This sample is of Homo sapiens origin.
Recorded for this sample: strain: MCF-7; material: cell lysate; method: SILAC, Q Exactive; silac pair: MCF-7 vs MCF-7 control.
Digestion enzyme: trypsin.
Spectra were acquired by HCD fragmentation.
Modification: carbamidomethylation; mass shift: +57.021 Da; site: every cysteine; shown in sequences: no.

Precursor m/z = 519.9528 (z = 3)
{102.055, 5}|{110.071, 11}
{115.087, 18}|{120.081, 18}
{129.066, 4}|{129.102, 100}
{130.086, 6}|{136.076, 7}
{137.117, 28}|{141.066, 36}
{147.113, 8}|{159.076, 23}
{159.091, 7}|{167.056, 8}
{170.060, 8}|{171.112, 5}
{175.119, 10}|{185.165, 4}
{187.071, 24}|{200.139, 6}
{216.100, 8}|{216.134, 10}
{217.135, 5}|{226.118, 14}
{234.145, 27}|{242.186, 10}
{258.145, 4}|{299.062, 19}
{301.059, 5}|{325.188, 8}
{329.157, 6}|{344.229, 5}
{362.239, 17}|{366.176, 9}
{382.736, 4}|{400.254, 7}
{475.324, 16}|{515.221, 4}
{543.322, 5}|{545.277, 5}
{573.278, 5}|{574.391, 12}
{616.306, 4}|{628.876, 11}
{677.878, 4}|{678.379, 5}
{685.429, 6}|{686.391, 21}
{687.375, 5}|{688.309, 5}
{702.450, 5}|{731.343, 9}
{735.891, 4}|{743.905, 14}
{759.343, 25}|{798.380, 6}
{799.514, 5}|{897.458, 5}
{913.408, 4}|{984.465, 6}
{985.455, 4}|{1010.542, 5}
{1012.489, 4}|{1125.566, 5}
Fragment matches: 147.113 is y1 | 234.145 is y2 | 362.239 is y3 | 475.324 is y4 | 574.391 is y5 | 702.450 is y6 | 400.254 is y7++ | 628.876 is y11++ | 686.391 is y12++ | 743.905 is y13++ | 187.071 is b2 | 515.221 is b5 | 759.343 is b7 | 129.102 is y1-H2O | 130.086 is y1-NH3 | 216.134 is y2-H2O | 344.229 is y3-H2O | 685.429 is y6-NH3 | 677.878 is y12-NH3++ | 159.076 is a2 | 731.343 is a7 | 325.188 is internal-PQV | 329.157 is internal-DGR | 120.081 is immonium F | 678.379 is y12-NH3++ isotope
Peptide: ADDGRPFPQVIKSK (confidence 99%)
PTMs: none
Chemical formula: C69H112N20O21
Theoretical neutral mass: 1556.8311 Da
Share of listed intensity explained: 56%
Source protein: Fructose-bisphosphate aldolase A (ALDOA, P04075)
Taxon: Homo sapiens